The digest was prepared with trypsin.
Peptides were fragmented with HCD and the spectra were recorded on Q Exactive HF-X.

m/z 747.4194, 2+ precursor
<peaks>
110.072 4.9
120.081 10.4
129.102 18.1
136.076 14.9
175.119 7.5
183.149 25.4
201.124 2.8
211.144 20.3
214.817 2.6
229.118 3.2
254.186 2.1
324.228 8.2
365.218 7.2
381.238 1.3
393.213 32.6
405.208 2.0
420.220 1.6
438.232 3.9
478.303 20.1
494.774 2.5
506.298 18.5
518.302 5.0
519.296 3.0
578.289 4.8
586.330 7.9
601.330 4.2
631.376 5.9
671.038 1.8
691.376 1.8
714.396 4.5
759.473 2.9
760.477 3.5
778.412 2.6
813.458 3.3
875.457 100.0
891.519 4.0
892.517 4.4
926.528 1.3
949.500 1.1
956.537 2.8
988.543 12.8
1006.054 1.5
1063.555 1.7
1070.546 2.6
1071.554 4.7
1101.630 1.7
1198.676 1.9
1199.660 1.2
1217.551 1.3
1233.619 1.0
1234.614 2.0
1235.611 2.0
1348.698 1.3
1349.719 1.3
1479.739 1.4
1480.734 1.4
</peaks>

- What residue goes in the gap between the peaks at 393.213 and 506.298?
  gap=113.085; residue=leucine or isoleucine (L/I); residue mass=113.084

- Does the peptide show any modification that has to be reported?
  Yes, it is modified: cyclisation to pyroglutamate on the N-terminus.

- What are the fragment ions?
  y1 175.119; y4 420.220; y6 578.289; y7 691.376; y8 778.412; y9 875.457; y9++ 438.232; y10 988.543; y10++ 494.774; y11 1101.630; y12 1198.676; b4 393.213; b5 506.298; a4 365.218; a5 478.303; PL-CO internal 183.149; SL internal 201.124; PL internal 211.144; PLL internal 324.228

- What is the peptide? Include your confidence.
  (pyro)-QLAPLLPSLASSASR [99%]

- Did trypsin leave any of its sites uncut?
  Count: 0.

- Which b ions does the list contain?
  b4 and b5.